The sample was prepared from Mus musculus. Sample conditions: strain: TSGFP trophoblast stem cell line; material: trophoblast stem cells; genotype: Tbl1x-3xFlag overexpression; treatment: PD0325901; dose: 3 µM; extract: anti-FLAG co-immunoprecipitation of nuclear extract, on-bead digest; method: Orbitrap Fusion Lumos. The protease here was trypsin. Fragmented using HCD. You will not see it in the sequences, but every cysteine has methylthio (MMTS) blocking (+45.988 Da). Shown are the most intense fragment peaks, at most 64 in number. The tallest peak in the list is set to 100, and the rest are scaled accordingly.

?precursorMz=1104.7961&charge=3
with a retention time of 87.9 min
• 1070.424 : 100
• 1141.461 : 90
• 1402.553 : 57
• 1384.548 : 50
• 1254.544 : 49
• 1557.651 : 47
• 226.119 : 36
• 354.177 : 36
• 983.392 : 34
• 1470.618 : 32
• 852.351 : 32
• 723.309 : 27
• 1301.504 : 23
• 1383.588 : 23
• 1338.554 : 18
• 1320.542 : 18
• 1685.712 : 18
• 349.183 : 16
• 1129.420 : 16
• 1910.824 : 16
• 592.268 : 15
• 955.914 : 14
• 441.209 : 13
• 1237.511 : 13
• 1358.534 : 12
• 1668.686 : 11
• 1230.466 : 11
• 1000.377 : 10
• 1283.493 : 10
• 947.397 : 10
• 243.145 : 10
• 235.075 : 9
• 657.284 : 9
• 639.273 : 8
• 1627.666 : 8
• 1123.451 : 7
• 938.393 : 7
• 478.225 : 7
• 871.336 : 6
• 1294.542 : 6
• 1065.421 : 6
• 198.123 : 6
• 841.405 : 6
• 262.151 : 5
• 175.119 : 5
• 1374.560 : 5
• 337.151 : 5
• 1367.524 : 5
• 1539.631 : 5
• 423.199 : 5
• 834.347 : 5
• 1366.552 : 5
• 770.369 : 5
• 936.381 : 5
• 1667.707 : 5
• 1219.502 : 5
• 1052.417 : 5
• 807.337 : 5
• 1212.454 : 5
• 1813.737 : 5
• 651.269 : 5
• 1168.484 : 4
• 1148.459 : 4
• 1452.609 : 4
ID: SM(ox)ANEANHEETATPQQSSELASMEMNESSR (99%)
Modified residues: oxidation on M2; Formula: C128H206N40O57S3; Mass error: +1.6 ppm; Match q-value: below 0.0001; Source protein: Nuclear receptor corepressor 2 (Ncor2, Q9WU42); Residues: 581-610; Species: Mus musculus; Neutral mass: 3311.366 Da
Fragment assignments: 175.119: y1 | 262.151: y2 | 349.183: y3 | 478.225: y4 | 592.268: y5 | 723.309: y6 | 852.351: y7 | 983.392: y8 | 1070.424: y9 | 1141.461: y10 | 1254.544: y11 | 1383.588: y12 | 1470.618: y13 | 1557.651: y14 | 1685.712: y15 | 1910.824: y17 | 955.914: y17++ | 235.075: b2 | 871.336: b8 | 1000.377: b9 | 1129.420: b10 | 1230.466: b11 | 1301.504: b12 | 1402.553: b13 | 1627.666: b15 | 834.347: y7-H2O | 1052.417: y9-H2O | 1123.451: y10-H2O | 1237.511: y11-NH3 | 1366.552: y12-NH3 | 1452.609: y13-H2O | 1667.707: y15-H2O | 1668.686: y15-NH3 | 947.397: y17-NH3++ | 1338.554: y24-NH3++ | 807.337: b8-CH4SO | 936.381: b9-CH4SO | 1065.421: b10-CH4SO | 1212.454: b11-H2O | 1283.493: b12-H2O | 1384.548: b13-H2O | 1374.560: a13 | 198.123: PQ-CO internal | 226.119: PQ internal | 354.177: PQQ internal | 441.209: PQQS internal | 657.284: PQQSSE internal